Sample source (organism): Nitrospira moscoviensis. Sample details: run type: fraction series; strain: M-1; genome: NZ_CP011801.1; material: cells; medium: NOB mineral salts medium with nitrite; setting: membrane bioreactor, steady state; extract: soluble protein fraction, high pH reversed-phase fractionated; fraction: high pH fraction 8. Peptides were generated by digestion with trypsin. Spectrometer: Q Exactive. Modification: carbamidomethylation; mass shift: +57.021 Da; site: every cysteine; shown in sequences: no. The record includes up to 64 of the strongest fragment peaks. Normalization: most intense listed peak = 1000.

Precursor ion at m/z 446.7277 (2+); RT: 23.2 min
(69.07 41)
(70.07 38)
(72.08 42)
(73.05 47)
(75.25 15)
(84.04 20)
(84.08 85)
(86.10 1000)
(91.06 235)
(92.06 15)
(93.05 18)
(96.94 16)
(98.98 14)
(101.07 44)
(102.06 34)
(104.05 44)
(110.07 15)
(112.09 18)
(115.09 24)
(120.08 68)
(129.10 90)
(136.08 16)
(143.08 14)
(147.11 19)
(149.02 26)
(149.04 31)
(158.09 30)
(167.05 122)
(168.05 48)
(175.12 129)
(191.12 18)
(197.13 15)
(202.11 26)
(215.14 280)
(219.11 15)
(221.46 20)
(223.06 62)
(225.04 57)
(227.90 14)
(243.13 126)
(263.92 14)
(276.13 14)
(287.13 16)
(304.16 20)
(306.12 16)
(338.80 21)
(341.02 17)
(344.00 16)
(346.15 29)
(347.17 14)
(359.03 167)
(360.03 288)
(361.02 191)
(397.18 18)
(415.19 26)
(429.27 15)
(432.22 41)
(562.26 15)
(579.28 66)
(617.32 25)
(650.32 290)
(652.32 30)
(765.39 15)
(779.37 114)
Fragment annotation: [(84.04, "E-18 immonium"), (86.10, "L/I immonium"), (101.07, "Q immonium"), (102.06, "E immonium"), (112.09, "R-17 immonium"), (120.08, "F immonium"), (158.09, "y1-17"), (175.12, "y1"), (191.12, "internal AF-28"), (215.14, "a2"), (219.11, "internal AF"), (243.13, "b2"), (276.13, "internal FQ"), (287.13, "y2-17"), (304.16, "y2"), (347.17, "internal AFQ"), (415.19, "y3-17"), (432.22, "y3"), (562.26, "y4-17"), (579.28, "y4"), (650.32, "y5"), (779.37, "y6")]
First choice: IEAFQER (secure)
PTMs: none
Formula: C39H61N11O13
Theoretical neutral mass: 891.4450 Da
Protein: Uncharacterized protein (NITMOv2_4475, A0A0K2GIZ3)
Protein positions: 27-33
Observed mass: 891.441 Da
Termini: one end was not made by the enzyme
Order taken from the database: none